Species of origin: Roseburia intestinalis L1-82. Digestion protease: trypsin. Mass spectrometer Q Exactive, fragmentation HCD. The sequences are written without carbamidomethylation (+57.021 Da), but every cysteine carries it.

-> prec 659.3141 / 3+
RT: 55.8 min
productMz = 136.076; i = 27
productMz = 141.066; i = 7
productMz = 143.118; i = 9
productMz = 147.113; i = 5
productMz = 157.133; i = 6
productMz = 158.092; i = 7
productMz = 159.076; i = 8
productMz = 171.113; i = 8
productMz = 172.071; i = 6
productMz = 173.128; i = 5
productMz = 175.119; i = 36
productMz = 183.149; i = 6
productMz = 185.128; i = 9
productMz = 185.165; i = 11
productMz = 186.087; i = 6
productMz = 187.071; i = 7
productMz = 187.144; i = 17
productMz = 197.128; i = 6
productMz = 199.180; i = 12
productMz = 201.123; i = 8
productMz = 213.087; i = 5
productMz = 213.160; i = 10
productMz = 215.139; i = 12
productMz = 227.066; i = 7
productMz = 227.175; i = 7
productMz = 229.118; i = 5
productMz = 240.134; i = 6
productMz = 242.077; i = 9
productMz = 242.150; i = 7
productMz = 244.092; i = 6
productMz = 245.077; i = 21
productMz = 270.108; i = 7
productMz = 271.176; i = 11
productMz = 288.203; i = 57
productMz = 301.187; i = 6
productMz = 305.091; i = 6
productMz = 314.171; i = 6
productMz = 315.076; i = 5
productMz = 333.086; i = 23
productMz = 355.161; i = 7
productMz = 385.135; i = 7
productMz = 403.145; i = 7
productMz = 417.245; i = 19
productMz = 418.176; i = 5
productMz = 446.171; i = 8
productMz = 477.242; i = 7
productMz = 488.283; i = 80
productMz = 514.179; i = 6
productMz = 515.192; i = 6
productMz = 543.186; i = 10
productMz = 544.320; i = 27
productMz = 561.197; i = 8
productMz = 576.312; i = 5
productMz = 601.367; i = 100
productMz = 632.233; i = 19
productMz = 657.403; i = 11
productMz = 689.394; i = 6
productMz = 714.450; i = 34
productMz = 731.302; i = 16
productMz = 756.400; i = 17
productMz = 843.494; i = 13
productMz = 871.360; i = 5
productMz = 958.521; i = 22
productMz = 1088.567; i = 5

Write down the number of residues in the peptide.
The peptide is 18 residues long.

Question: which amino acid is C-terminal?
R, arginine.

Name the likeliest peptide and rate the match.
1) N(+0.98)GCIDAVGTEDEIIAEIR: confident

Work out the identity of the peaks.
175.119 y1
288.203 y2
417.245 y3
488.283 y4
601.367 y5
301.187 y5(2+)
714.450 y6
843.494 y7
958.521 y8
333.086 b3
446.171 b4
561.197 b5
632.233 b6
731.302 b7
158.092 y1-NH3
271.176 y2-NH3
315.076 b3-H2O
543.186 b5-H2O
871.360 b9-H2O
305.091 a3
418.176 a4
141.066 GT-H2O internal
143.118 AV-CO internal
157.133 IA-CO internal
159.076 GT internal
171.113 AV internal
185.128 IA internal
187.071 DA internal
199.180 II-CO internal
201.123 ID-CO internal
227.066 ED-H2O internal
227.175 II internal
229.118 ID internal
245.077 ED internal
314.171 IAE internal
403.145 GTED internal